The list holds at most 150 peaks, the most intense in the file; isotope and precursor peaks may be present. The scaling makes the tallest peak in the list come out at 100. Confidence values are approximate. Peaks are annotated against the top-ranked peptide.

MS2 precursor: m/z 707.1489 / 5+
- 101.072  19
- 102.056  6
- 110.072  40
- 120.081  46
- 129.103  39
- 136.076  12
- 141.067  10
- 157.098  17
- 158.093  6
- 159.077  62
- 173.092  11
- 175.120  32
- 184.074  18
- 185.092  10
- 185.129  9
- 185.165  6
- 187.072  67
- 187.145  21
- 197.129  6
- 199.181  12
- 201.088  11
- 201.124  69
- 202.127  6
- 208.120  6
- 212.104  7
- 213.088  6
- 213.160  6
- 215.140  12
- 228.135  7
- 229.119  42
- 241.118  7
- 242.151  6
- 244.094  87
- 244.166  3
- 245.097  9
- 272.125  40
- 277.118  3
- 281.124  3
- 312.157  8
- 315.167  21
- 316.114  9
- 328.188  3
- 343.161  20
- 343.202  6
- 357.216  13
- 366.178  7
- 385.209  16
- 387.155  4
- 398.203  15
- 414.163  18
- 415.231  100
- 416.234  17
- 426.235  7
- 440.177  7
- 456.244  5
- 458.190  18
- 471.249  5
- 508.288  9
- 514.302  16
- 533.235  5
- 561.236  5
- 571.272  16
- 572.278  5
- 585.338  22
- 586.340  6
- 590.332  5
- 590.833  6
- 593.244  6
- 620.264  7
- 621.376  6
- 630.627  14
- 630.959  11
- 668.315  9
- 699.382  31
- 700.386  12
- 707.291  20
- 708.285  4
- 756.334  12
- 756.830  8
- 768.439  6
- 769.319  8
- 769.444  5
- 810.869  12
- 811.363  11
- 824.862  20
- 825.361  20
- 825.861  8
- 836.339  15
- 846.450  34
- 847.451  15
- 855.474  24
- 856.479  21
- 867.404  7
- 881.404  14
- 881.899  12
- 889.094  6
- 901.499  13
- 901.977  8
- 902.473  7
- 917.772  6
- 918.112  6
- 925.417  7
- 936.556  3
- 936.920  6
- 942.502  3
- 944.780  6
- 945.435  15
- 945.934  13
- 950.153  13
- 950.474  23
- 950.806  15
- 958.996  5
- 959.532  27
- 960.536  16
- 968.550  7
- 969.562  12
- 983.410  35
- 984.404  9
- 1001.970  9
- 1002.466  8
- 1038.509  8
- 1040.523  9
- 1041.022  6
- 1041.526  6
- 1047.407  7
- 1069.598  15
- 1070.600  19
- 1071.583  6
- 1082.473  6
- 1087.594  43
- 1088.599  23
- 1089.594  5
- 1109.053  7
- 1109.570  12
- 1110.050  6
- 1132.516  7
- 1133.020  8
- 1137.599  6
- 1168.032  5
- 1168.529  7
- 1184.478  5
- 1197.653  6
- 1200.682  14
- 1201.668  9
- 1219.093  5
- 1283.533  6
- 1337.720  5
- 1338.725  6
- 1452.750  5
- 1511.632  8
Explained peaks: y1 +R at 175.120, y3 +PE(me) at 415.231, y3^2+ at 208.120, y4 +V at 514.302, y5 +A at 585.338, y6 +N at 699.382, y7 +F at 846.450, y8 +L at 959.532, y9 +Q at 1087.594, y10 +I at 1200.682, y11 +H at 1337.720, y12 +D at 1452.750, y15^2+ +HVL at 901.499, y16^2+ +D at 958.996, y18^2+ +HY at 1109.053, y23^3+ at 917.772, b2 +DA at 187.072, b3 +G at 244.094, b4 +V at 343.161, b5 +D at 458.190, b6 +I at 571.272, y1-NH3 at 158.093, y3-NH3 at 398.203, y8-NH3 at 942.502, y9-H2O at 1069.598, b5-H2O at 440.177, b17-H2O^2+ at 925.417, a2 at 159.077, a4 at 315.167, internal GV-CO at 129.103, internal GV at 157.098, internal PS at 185.092, internal VL-CO at 185.165, internal VP at 197.129, internal DI-CO at 201.124, internal VL at 213.160, internal AGV at 228.135, internal DI at 229.119, internal PE(me) at 241.118, internal IQ at 242.151, internal GVD at 272.125, internal VDI at 328.188, internal LDH at 366.178, internal GVDI at 385.209, internal PSND at 414.163, internal PSNDF at 561.236, immonium Q at 101.072, immonium H at 110.072, immonium F at 120.081, immonium Y at 136.076, internal DI-CO isotope at 202.127, b3 isotope at 245.097, y3 isotope at 416.234, b6 isotope at 572.278, y5 isotope at 586.340, y6 isotope at 700.386, y7 isotope at 847.451, y23^3+ isotope at 918.112, y8 isotope at 960.536, y9-H2O isotope at 1070.600, y9 isotope at 1088.599, y9 2nd isotope at 1089.594, y11 isotope at 1338.725
Best hit: DAGVDIIPSNDFAHYDHVLDHIQLFNAVPE(me)R 85%
Modified residues: methylation on E30
Molecular formula: C159H235N43O49
Mass error: -3.9 ppm
Bonds covered: 20 of 30
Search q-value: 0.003
Protein: 5-methyltetrahydropteroyltriglutamate--homocysteine S-methyltransferase (met-8, Q1K5P6)
Measured neutral mass: 3530.708 Da
Order not fixed by the main ion series: D1-A2, I7-P8, S9-A13, H14-Y15, H17-L19, P29-E30

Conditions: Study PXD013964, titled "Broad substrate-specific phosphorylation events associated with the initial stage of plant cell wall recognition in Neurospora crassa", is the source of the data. Biological source: Neurospora crassa. The sample: strain: FGSC 2489; genotype: wild type; medium: Vogel's salts, pre-grown on 2% sucrose; treatment: D-xylose; dose: 2 mM; time: 2 minute. The proteins were cleaved with trypsin. Data were collected on Q Exactive.